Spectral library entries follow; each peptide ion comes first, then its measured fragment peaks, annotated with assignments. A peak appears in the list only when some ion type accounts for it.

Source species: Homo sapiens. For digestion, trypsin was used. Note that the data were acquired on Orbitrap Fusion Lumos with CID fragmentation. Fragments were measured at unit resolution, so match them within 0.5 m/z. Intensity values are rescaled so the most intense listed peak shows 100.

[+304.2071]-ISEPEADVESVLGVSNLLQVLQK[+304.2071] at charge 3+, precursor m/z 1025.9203
451.45 (36) y1
579.48 (23) y2
634.48 (11) b3
692.58 (30) y3
693.55 (13) y3 M+1
721.91 (11) b11-H2O²⁺
791.61 (18) y4
792.62 (9) y4 M+1
865.81 (14) b14²⁺
901.68 (11) y14²⁺ or y5-H2O
919.61 (18) y5
920.72 (10) y5 M+1
1145.59 (9) b8
1193.00 (100) b20²⁺
1249.56 (16) b21²⁺
1274.59 (11) b9
1460.71 (12) b11
1461.74 (11) b11 M+1
1573.84 (15) b12
1574.85 (16) b12 M+1
1729.91 (13) b14
Match confidence: 99%

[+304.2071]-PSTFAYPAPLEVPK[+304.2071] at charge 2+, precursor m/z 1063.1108
451.32 (15) y1
548.42 (75) y2
549.35 (10) y2 M+1
647.49 (16) y3
737.47 (12) b4
808.54 (37) b5
809.45 (12) b5 M+1
943.59 (21) a6
971.56 (100) b6
972.53 (30) b6 M+1
986.67 (29) y6
987.63 (9) y6 M+1
1054.27 (25) precursor-H2O²⁺
1139.65 (27) b8
1140.61 (13) b8 M+1
1154.75 (77) y8
1155.72 (24) y8 M+1
1300.72 (8) y9-NH3
1317.76 (23) y9
1318.76 (11) y9 M+1
1349.76 (8) b10
1388.81 (8) y10
1478.80 (17) b11
1479.71 (12) b11 M+1
1577.84 (55) b12
1578.77 (31) b12 M+1
Match confidence: 99%